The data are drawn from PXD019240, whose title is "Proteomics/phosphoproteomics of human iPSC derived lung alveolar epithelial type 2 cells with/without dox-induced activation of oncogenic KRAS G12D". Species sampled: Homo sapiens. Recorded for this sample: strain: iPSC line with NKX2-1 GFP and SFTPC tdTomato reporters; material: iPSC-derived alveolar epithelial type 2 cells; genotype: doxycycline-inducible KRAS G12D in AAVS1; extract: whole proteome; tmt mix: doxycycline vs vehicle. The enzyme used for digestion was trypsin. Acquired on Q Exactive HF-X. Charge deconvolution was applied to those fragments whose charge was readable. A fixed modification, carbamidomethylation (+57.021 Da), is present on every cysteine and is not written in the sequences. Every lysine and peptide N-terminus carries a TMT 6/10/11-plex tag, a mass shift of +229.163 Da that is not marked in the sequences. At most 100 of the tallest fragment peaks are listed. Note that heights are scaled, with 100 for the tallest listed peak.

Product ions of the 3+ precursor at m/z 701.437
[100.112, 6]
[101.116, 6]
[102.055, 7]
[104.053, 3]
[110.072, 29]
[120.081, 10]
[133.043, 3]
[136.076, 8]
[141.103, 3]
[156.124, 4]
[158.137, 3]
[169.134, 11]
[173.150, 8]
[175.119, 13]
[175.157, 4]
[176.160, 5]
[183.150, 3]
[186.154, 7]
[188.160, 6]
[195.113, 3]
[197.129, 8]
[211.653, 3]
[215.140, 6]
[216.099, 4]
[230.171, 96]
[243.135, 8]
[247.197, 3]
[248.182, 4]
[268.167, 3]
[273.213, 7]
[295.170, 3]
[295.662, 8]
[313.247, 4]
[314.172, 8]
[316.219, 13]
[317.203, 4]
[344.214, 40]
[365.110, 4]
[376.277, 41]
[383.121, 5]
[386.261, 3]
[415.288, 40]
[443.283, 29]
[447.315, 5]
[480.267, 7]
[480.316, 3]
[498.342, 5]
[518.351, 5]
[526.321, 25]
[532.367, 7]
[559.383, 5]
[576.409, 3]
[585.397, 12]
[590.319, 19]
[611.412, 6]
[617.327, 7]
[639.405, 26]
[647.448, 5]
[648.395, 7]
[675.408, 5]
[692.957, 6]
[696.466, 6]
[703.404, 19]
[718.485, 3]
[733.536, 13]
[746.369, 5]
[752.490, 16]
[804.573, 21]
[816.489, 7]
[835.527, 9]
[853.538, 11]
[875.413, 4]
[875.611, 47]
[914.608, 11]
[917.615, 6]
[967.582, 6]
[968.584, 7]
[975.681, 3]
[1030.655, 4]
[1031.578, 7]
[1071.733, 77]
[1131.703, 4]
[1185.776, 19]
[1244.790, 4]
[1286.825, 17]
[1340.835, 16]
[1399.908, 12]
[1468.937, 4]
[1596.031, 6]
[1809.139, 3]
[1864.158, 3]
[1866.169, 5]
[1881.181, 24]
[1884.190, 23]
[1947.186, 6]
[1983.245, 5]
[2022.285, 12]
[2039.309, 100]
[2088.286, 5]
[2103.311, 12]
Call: NVM(ox)ILTNPVAAKK, probability 99%
Modifications: oxidation on M3 | Explained intensity: 52% | Backbone bonds with an ion: 11 of 12 | Protein's organism: Homo sapiens | Measured neutral mass: 2101.289 Da
Annotated peaks: {"104.053": "imm(M)", "230.171": "cleaved tag", "268.167": "internal PVA", "316.219": "a(1)", "344.214": "b(1)", "376.277": "y(1)", "415.288": "a(2)", "443.283": "b(2)", "526.321": "b(3)-64", "590.319": "b(3)", "639.405": "b(4)-64", "675.408": "a(4)", "696.466": "internal PVAAK", "703.404": "b(4)", "733.536": "y(2)", "752.490": "b(5)-64", "804.573": "y(3)", "816.489": "b(5)", "853.538": "b(6)-64", "875.611": "y(4)", "967.582": "b(7)-64", "968.584": "b(7)-64 isotope", "1031.578": "b(7)", "1071.733": "y(6)", "1185.776": "y(7)", "1286.825": "y(8)", "1399.908": "y(9)", "1596.031": "y(11)-64"}